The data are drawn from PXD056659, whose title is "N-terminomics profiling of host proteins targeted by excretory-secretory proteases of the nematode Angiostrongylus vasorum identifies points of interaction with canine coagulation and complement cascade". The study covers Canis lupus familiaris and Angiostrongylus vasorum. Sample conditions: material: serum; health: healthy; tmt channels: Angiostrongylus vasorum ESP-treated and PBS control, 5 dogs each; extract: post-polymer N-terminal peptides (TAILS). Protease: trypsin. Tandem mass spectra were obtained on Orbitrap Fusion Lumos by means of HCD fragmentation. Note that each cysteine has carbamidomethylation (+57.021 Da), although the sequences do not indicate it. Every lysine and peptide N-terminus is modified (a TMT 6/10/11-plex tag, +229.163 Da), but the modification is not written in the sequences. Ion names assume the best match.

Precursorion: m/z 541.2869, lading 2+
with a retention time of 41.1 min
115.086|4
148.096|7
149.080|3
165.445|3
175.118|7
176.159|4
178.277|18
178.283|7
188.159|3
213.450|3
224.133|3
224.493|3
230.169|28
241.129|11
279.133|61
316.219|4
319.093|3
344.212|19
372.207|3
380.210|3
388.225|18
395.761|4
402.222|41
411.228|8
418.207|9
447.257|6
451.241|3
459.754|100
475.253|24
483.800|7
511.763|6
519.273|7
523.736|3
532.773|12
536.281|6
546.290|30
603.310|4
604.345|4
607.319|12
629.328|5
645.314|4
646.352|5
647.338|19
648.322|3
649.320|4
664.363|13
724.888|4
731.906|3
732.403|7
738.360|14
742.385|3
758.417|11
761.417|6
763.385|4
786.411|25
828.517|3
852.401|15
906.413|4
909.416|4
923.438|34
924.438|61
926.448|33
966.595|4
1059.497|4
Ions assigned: 279.133 -> y2, 536.281 -> y4, 607.319 -> y5, 738.360 -> y6, 344.212 -> b1, 475.253 -> b2, 546.290 -> b3, 647.338 -> b4, 402.222 -> b5^2, 418.207 -> y3-NH3, 629.328 -> b4-H2O, 786.411 -> b5-NH3, 316.219 -> a1, 447.257 -> a2, 532.773 -> parent-NH3^2, 230.169 -> intact tag
Best candidate: NMATRPY, very likely
Molecular formula: C44[13C]4H77N12[15N]O13S
Precursor mass error: +0.3 ppm
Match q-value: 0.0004
Precursor neutral mass: 1080.559 Da
Termini: one end was not made by the enzyme